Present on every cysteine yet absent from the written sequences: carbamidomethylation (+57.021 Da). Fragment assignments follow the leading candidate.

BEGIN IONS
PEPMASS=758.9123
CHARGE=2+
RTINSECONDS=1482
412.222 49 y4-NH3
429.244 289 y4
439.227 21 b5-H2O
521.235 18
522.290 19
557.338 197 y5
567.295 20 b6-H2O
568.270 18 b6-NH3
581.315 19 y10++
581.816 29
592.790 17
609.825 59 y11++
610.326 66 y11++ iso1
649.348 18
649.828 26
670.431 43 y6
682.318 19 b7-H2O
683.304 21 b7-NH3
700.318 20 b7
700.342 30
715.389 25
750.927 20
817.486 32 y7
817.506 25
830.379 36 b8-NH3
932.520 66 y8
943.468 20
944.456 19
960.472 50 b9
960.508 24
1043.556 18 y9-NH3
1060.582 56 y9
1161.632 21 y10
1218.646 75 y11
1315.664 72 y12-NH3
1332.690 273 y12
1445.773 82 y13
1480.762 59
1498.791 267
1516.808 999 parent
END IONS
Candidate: ALNGTQDFIKPNAK
ID confidence: very high
Share of listed intensity explained: 81%; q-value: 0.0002; From protein: Aminotransferase (CCNA_01603, A0A0H3C8I0); Residues whose order the peaks leave open: P11-K14

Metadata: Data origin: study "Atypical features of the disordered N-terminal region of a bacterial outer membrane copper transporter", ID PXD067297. Source species: Caulobacter vibrioides NA1000. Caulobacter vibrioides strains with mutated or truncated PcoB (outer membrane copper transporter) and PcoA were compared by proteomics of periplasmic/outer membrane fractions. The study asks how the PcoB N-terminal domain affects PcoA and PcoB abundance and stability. Sample conditions: strain: NA1000; medium: PYE. The proteins were cleaved with trypsin. Mass spectrometer: timsTOF Pro.